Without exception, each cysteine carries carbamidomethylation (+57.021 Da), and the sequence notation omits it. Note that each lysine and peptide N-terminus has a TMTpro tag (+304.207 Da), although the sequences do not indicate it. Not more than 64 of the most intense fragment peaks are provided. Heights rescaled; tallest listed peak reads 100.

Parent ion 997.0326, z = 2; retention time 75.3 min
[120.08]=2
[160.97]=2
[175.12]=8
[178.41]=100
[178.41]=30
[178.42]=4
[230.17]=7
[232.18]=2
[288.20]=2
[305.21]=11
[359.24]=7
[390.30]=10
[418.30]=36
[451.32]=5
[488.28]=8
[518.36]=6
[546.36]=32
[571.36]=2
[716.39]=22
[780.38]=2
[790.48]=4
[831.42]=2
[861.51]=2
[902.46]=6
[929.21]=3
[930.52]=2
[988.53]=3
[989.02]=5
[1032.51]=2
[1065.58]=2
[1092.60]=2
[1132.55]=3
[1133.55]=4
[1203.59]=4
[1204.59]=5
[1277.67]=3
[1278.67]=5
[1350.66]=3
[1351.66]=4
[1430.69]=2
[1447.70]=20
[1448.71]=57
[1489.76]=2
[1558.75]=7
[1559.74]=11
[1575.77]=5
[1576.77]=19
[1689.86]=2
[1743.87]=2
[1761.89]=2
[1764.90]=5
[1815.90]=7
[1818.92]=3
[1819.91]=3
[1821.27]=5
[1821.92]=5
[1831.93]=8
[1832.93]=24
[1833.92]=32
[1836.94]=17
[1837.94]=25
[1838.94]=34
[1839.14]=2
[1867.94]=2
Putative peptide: LQPFATEADVEEALR 99%
PTMs: only the fixed ones
Formula: C82[13C]7H142N20[15N]2O29
Matched intensity: 35%
Bond coverage: 12 of 14
Residues the ladder does not order: T6-E7, V10-E11
Marked peaks: {"immonium F": 120.08, "y1": 175.12, "y2": 288.20, "cleaved tag": 305.21, "y3": 359.24, "a1": 390.30, "b1": 418.30, "y4": 488.28, "a2": 518.36, "b2": 546.36, "y6": 716.39, "b4": 790.48, "y7": 831.42, "b5": 861.51, "y8": 902.46, "p-NH3++": 988.53, "p-NH3++ 13C": 989.02, "y10": 1132.55, "y10 13C": 1133.55, "y11": 1203.59, "y11 13C": 1204.59, "b9": 1277.67, "y12": 1350.66, "y12 13C": 1351.66, "y13": 1447.70, "y14-NH3": 1558.75, "y14-NH3 13C": 1559.74, "y14": 1575.77}

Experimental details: Sampled organism(s): Homo sapiens. Experimental condition: strain: HCT116; material: cell lysate; extract: soluble fraction after 48-58 °C heat gradient; multiplexed treatments: water control, O-acetyl-ADP-ribose, ADP-ribose, nicotinamide, NAD, AMP (1 mM each). Proteins were proteolysed with trypsin. How were the spectra acquired? On Orbitrap Fusion Lumos, using HCD.